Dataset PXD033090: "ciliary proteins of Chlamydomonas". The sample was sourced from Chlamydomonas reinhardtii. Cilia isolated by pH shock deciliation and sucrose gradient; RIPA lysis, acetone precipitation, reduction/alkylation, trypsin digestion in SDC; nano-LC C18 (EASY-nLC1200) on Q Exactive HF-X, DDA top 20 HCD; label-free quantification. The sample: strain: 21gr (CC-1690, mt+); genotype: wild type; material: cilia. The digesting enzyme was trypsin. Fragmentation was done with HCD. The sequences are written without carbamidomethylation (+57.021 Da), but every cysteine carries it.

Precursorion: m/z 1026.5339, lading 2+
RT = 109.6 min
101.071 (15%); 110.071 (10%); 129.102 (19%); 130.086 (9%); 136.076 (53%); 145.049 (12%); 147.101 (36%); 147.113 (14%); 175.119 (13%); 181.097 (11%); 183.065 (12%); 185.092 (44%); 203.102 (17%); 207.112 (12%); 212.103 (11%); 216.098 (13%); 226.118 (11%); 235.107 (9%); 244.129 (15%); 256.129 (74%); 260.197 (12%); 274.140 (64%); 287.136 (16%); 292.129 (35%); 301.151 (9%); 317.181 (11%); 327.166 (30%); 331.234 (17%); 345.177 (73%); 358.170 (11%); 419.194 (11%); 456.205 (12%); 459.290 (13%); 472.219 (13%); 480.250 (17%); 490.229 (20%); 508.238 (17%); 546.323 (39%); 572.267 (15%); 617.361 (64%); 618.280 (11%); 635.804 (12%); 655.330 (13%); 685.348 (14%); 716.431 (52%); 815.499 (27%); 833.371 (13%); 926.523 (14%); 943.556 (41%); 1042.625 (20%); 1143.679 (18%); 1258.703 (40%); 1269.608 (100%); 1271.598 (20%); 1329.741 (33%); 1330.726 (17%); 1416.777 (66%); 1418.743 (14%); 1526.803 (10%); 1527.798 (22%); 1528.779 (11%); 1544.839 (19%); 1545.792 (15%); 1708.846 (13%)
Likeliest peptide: TTAAYQSADTVQVVASQALK [high, 99%]
Modified residues: none; Share of listed intensity explained: 71%; Backbone bonds with an ion: 18 of 19; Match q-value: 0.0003; Observed mass: 2051.053 Da; Cleavage: one end was not made by the enzyme; Residues whose order the peaks leave open: none
Ions assigned: 101.071 -> Imm-Q | 129.102 -> y1-H2O | 130.086 -> y1-NH3 | 136.076 -> Imm-Y | 147.113 -> y1 | 185.092 -> b2-H2O | 203.102 -> b2 | 207.112 -> int(AY-CO) | 216.098 -> int(QS) | 226.118 -> int(TAA-H2O) | 235.107 -> int(AY) | 244.129 -> int(TAA) | 256.129 -> b3-H2O | 260.197 -> y2 | 274.140 -> b3 | 287.136 -> int(QSA) | 292.129 -> int(YQ) | 317.181 -> a4 | 327.166 -> b4-H2O | 331.234 -> y3 | 345.177 -> b4 | 358.170 -> int(ASQA) | 459.290 -> y4 | 490.229 -> b5-H2O | 508.238 -> b5 | 546.323 -> y5 | 617.361 -> y6 | 716.431 -> y7 | 815.499 -> y8 | 926.523 -> y9-NH3 | 943.556 -> y9 | 1042.625 -> y10 | 1143.679 -> y11 | 1258.703 -> y12 | 1329.741 -> y13 | 1416.777 -> y14 | 1526.803 -> y15-H2O | 1527.798 -> y15-NH3 | 1544.839 -> y15